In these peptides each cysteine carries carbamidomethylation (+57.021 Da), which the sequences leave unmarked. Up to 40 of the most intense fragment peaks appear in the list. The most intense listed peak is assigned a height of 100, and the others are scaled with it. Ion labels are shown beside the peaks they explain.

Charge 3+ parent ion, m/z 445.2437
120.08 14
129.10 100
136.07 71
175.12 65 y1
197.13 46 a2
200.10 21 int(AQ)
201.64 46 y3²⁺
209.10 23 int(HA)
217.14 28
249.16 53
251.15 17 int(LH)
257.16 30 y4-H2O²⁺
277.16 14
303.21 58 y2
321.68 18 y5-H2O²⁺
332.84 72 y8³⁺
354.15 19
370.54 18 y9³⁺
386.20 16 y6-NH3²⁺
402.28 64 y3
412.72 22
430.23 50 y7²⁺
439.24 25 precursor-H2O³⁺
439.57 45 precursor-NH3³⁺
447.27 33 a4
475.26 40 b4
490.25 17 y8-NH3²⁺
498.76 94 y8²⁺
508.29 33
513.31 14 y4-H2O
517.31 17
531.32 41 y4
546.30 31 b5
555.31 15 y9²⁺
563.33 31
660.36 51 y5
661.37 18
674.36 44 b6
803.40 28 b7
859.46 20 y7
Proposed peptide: [-18.0106]-ELLHAQEEVKR
Confidence: likely, 75%
Close rivals: something unlisted (long shot, 25%)

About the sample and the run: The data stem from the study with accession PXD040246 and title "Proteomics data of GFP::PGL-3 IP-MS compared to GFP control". The sample analysed here came from Caenorhabditis elegans. Experimental condition: material: embryos; treatment: heat stress (26 °C); extract: GFP-Trap immunoprecipitation. Digestion enzyme: trypsin. The mass spectrometer used was Orbitrap Exploris 480, with HCD as the fragmentation method.